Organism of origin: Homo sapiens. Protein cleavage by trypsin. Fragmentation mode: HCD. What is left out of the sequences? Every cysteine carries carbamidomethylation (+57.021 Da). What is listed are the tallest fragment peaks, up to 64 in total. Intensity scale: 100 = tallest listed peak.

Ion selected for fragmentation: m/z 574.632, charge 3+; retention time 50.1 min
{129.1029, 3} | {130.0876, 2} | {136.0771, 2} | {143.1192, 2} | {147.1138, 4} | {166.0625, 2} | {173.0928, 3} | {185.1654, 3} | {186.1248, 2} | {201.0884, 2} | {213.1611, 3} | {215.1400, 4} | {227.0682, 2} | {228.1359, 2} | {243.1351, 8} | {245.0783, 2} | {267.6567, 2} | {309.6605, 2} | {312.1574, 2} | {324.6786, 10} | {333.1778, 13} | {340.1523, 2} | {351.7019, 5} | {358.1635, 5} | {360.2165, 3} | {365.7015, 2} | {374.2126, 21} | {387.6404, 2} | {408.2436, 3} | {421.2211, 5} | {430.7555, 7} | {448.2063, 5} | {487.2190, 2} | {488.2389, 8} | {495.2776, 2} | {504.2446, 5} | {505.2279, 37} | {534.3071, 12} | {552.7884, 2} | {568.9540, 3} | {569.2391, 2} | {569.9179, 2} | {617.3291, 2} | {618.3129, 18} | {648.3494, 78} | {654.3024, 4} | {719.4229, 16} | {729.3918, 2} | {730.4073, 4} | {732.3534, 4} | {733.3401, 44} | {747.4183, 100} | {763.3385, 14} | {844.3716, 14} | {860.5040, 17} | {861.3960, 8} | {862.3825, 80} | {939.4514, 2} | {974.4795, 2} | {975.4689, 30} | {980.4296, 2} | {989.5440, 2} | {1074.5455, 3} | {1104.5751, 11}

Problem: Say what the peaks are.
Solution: 147.1138 = y1 +K; 333.1778 = y3 +GQ(deam); 448.2063 = y4 +D; 505.2279 = y5 +G; 618.3129 = y6 +L; 309.6605 = y6++; 733.3401 = y7 +D; 862.3825 = y8 +E; 975.4689 = y9 +L; 488.2389 = y9++; 1074.5455 = y10 +V; 421.2211 = b3 +RYT; 534.3071 = b4 +L; 267.6567 = b4++; 648.3494 = b5 +N; 324.6786 = b5++; 747.4183 = b6 +V; 374.2126 = b6++; 860.5040 = b7 +L; 430.7555 = b7++; 989.5440 = b8 +E; 495.2776 = b8++; 1104.5751 = b9 +D; 552.7884 = b9++; 129.1029 = y1-H2O; 130.0876 = y1-NH3; 487.2190 = y5-H2O; 844.3716 = y8-H2O; 365.7015 = b6-NH3++; 719.4229 = a6; 568.9540 = parent-NH3+++; 185.1654 = internal VL-CO; 213.1611 = internal VL; 215.1400 = internal TL; 227.0682 = internal ED-H2O; 228.1359 = internal LN; 243.1351 = internal LE; 245.0783 = internal ED; 340.1523 = internal LED-H2O; 358.1635 = internal LED; 136.0771 = imm Y

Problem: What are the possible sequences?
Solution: RYTLNVLEDLGDGQ(deam)K (confidence 99%)

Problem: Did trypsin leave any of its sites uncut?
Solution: Missed sites: 1, after R1.

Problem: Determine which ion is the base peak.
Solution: The peak at m/z 747.4183 belongs to b6, i.e. the first 6 residues (RYTLNV), charge 1+.

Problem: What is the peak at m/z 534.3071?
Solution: The ion at m/z 534.3071 is b4, corresponding to the first 4 residues (RYTL), charge 1+.